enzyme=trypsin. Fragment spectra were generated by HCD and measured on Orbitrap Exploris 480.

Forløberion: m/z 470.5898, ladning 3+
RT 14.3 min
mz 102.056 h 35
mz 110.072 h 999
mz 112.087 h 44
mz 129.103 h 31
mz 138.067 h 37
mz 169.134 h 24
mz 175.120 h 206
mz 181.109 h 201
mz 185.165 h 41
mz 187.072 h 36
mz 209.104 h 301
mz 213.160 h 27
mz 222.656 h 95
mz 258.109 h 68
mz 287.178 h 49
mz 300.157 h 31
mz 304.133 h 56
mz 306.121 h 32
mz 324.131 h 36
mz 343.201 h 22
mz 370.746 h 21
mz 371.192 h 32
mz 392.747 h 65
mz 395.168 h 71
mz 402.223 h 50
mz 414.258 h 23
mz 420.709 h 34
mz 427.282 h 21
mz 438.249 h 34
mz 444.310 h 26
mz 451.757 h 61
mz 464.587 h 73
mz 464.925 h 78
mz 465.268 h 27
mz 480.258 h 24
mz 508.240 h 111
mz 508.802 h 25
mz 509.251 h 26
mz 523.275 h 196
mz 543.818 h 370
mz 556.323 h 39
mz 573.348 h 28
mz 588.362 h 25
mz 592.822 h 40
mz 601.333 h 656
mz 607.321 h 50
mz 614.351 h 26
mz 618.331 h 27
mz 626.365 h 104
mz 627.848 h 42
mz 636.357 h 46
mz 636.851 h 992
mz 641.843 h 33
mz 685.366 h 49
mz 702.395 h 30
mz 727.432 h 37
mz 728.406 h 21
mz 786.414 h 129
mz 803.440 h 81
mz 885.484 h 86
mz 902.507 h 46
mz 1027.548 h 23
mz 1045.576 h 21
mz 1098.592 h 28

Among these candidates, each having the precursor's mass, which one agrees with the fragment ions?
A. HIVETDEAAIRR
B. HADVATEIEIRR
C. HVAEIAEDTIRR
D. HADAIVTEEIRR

HADAIVTEEIRR, candidate D.

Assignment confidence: 99%
Peak annotations:
immonium E	102.06
immonium H	110.07
immonium R-NH3	112.09
y1	175.12
a2	181.11
IV-CO internal	185.17
AD internal	187.07
b2	209.10
IV internal	213.16
y3(2+)	222.66
ADA internal	258.11
y4(2+)	287.18
DAI internal	300.16
b3-H2O	306.12
b3	324.13
ADAI internal	371.19
b4	395.17
y6(2+)	402.22
y3-NH3	427.28
y3	444.31
y7(2+)	451.76
prec-H2O(3+)	464.59
prec-H2O(3+) isotope	464.93
y9(2+)	543.82
y4-NH3	556.32
y4	573.35
y10-NH3(2+)	592.82
y10(2+)	601.33
b6	607.32
y11-H2O(2+)	627.85
y11(2+)	636.85
y5-NH3	685.37
y5	702.40
y6-NH3	786.41
y6	803.44
y7-NH3	885.48
y7	902.51